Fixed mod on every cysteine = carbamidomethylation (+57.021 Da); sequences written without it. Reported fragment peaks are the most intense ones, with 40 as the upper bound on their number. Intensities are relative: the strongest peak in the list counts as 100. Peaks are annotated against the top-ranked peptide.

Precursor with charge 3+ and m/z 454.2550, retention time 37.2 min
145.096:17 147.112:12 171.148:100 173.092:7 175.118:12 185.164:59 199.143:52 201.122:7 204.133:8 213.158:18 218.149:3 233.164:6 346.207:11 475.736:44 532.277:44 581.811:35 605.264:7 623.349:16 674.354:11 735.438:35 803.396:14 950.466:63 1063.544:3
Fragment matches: y1 +K (147.112); y2 +G (204.133); y4 +AA (346.207); y7 +GRD (674.354); y8 +E (803.396); y9 +F (950.466); y9^2 (475.736); y10 +I (1063.544); y10^2 (532.277); y11^2 +V (581.811); b2 +VV (199.143); a2 (171.148); internal VI-CO (185.164); internal VI (213.158)
Call: VVVIFEGRDAAGK
Estimated probability: 90%
Modifications: none
Molecular formula: C61H101N17O18
Calculated monoisotopic mass: 1359.7510 Da
Mass error: -5.8 ppm
Intensity explained: 81%
Observed mass: 1359.743 Da

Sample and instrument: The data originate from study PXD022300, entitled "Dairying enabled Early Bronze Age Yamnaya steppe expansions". Experimental condition: organism: Homo sapiens; material: dental calculus (ancient). Digestion was done with trypsin. Instrument | Q Exactive HF.